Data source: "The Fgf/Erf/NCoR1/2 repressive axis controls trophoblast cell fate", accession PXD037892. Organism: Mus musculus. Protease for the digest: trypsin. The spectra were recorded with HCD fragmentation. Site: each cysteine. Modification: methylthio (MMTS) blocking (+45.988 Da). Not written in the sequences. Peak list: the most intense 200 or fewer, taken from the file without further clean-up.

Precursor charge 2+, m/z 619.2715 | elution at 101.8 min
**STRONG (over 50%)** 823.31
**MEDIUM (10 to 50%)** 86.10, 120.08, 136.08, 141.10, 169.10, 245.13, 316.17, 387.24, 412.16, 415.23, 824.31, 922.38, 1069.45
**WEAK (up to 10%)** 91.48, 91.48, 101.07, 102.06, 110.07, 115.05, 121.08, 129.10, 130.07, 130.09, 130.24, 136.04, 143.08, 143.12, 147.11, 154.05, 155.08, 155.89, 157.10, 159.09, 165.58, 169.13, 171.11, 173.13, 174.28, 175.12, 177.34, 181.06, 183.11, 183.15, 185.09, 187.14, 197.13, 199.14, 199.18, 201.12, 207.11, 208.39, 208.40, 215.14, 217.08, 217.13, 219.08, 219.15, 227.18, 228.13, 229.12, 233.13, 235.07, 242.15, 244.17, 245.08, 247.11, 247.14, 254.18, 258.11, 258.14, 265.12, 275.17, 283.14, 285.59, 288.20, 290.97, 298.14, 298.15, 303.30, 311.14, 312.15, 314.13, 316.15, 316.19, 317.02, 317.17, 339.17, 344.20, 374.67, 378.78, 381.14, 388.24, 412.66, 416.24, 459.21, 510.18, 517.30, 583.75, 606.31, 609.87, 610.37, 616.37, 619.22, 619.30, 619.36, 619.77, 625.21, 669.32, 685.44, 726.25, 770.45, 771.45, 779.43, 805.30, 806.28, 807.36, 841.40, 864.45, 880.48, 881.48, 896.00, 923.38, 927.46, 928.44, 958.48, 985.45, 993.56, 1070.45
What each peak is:
immonium E	102.06
immonium F	120.08
immonium F+i	121.08
a2	141.10
b2	169.10
VP-CO internal	169.13
y1	175.12
VP internal	197.13
TD internal	217.08
PF-CO internal	217.13
FV-CO internal	219.15
DE internal	245.08
PF internal	245.13
FV internal	247.14
b3-H2O	298.15
PTD internal	314.13
b3	316.17
b3+i	317.17
PFV internal	344.20
y3	381.14
a4	387.24
a4+i	388.24
y7²⁺	412.16
y7²⁺+i	412.66
b4	415.23
b4+i	416.24
y4	510.18
y10²⁺	583.75
y5	625.21
y6	726.25
y7-H2O	805.30
y7-NH3	806.28
y7	823.31
y7+i	824.31
y8	922.38
y8+i	923.38
y9	1069.45
y9+i	1070.45
Top candidate: APFVPTDECGR
Probability: 99%
Next best: none
Mods: only the fixed ones | Formula: C52H80N14O17S2 | Calculated monoisotopic mass: 1236.5267 Da | Bond coverage: 9 of 10 | Measured neutral mass: 1236.528 Da